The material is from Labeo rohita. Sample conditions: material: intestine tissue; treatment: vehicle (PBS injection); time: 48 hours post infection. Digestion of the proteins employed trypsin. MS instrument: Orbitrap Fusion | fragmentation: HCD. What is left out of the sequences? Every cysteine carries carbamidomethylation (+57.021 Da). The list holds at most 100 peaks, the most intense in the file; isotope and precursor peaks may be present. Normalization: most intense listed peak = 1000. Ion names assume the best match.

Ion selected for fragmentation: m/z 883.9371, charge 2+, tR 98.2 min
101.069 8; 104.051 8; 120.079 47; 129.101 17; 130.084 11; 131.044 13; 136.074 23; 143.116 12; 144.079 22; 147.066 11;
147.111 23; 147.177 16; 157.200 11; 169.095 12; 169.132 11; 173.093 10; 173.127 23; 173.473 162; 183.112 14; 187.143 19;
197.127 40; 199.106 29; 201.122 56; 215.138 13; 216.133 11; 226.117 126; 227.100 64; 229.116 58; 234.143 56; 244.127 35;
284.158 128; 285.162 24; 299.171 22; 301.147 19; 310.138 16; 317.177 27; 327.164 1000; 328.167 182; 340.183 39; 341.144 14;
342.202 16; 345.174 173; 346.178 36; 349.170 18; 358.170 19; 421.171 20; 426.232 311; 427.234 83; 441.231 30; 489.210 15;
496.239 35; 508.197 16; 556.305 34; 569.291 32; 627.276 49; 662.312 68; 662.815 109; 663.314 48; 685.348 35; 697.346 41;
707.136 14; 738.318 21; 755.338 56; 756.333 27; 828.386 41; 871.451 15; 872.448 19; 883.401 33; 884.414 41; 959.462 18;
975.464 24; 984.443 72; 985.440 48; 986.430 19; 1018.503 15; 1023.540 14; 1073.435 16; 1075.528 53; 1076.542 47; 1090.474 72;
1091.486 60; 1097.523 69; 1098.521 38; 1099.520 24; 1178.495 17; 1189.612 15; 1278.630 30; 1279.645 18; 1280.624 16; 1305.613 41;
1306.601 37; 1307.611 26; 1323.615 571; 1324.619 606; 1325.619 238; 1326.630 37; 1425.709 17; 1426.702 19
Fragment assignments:
b3-H2O: 327.164
y11 13C: 1324.619
y11: 1323.615
b4-H2O: 426.232
y11 13C2: 1325.619
b3-H2O 13C: 328.167
b3: 345.174
b2-H2O: 226.117
y11^2+ 13C: 662.815
b4-H2O 13C: 427.234
y8: 984.443
y9: 1097.523
y11^2+: 662.312
PE internal: 227.100
y2: 234.143
y6: 755.338
TV internal: 201.122
y5: 627.276
y8 13C: 985.440
y11^2+ 13C2: 663.314
imm(F): 120.079
y11-H2O: 1305.613
PELTQQ internal: 697.346
VP internal: 197.127
PEL internal: 340.183
y9 13C: 1098.521
y11 13C3: 1326.630
b3 13C: 346.178
y4: 496.239
b2: 244.127
PELTQ internal: 569.291
PELT internal: 441.231
PE-CO internal: 199.106
a3: 317.177
y9 13C2: 1099.520
y1: 147.111
TV-CO internal: 173.127
y6-NH3: 738.318
TQQ internal: 358.170
LT-CO internal: 187.143
y3: 349.170
y1-H2O: 129.101
TQQM internal: 489.210
TV-H2O internal: 183.112
b1: 131.044
LT internal: 215.138
a2: 216.133
VP-CO internal: 169.132
y1-NH3: 130.084
imm(Q): 101.069
imm(M): 104.051
Peptide candidates:
- [Carbamyl]-SLTVPELTQQMFDSK: 0.90
Elemental formula: C76H123N19O27S
Calculated mass: 1765.8557 Da
Precursor mass error: +2.3 ppm
Intensity explained: 77%
Cleavages seen: 12 of 14
Observed mass: 1765.860 Da